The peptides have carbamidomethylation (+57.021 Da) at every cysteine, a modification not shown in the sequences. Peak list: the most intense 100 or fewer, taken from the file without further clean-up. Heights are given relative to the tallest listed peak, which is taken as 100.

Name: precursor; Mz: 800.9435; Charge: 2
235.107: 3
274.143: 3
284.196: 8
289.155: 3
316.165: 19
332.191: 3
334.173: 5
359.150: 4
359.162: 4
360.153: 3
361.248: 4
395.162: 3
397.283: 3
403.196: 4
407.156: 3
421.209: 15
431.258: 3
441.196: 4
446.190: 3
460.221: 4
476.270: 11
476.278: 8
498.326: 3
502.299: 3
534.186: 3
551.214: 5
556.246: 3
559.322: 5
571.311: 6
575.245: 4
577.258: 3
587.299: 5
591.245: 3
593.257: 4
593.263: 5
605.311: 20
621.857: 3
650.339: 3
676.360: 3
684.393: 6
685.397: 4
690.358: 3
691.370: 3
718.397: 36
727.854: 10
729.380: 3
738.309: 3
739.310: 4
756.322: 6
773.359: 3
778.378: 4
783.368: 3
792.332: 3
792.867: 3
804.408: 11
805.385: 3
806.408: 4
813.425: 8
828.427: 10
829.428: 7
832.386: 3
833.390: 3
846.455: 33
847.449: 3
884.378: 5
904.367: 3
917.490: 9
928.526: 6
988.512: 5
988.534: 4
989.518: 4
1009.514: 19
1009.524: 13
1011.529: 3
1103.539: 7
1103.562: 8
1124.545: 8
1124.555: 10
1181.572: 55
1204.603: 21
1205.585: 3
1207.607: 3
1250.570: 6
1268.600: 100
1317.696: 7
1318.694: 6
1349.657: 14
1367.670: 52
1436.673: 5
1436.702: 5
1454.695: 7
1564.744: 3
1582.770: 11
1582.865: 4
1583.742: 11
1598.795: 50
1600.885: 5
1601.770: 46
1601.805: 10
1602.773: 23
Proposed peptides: {"GLIITDALNMGAVANK": "fairly high"}
PTMs: none
Molecular formula: C69H121N19O22S
Calculated monoisotopic mass: 1599.8654 Da
Precursor mass error: +4.4 ppm
Matched intensity: 12%
Measured neutral mass: 1599.872 Da
Identified fragments: b(3) (284.20), y(3) (332.19), b(4) (397.28), y(4) (431.26), b(5) (498.33), y(5) (502.30), y(6) (559.32), y(13)-H2O(2+) (650.34), b(7) (684.39), b(7) iso1 (685.40), y(7) (690.36), y(8) (804.41), y(9) (917.49), y(10) (988.53), y(11) (1103.56), y(12) (1204.60), y(13) (1317.70), y(13) iso1 (1318.69), parent (1600.89)

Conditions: organism=Chryseobacterium nematophagum. Protease: trypsin. Measurements were performed with timsTOF HT as the instrument.